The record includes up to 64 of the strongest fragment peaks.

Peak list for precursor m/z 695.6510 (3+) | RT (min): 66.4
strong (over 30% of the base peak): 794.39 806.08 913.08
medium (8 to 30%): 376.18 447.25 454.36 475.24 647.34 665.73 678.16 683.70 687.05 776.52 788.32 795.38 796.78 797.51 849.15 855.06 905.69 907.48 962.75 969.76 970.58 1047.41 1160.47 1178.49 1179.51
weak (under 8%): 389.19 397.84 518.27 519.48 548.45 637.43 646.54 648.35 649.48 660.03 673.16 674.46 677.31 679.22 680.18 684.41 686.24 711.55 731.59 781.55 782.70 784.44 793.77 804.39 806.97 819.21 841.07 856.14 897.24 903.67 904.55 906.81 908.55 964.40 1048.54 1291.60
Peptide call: FIDVPTDSDGMIM[Oxidation]EELEK [almost certain]
Chemical formula: C89H141N19O34S2
Calculated mass: 2083.9330 Da
Precursor mass error: -0.9 ppm
Bond coverage: 12 of 17
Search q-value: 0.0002
Protein match: Aminotransferase (CD630_36640, Q181R8)
Measured neutral mass: 2083.931 Da
Order taken from the database: F1-I2, P5-D7, S8-D9, E17-K18
Peaks accounted for:
376.18 → b3+
389.19 → y3+
397.84 → y6++
447.25 → a4+
454.36 → y7++
475.24 → b4+
518.27 → y4+
548.45 → y9++
637.43 → b12-H2O++
647.34 → y5+
784.44 → b14++
788.32 → b7+
794.39 → y6+
795.38 → y6+ iso1
806.08 → y14++
849.15 → b15++
905.69 → b16++
907.48 → y7+
908.55 → y7+ iso1
913.08 → y16++
969.76 → y17++ or b17++
1047.41 → b10+
1048.54 → b10+ iso1
1160.47 → b11-H2O+
1178.49 → b11+
1179.51 → b11+ iso1
1291.60 → b12+

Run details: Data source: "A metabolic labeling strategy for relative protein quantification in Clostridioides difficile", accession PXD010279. Organism of origin: Clostridioides difficile 630. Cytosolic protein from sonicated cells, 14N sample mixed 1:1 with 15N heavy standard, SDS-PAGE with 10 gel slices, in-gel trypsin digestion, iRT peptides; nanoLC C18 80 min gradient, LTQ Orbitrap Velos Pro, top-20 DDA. Sample conditions: strain: 630Δerm; material: cells; extract: cytosolic protein fraction; medium: brain heart infusion (BHI) complex medium; time: late exponential phase; internal standard: 15N-labelled cells grown on 15N-CDCM. The protein sample was treated with trypsin for digestion. The mass spectrometer used was LTQ Orbitrap Velos, with CID as the fragmentation method. Fragment tolerance: 0.5 m/z.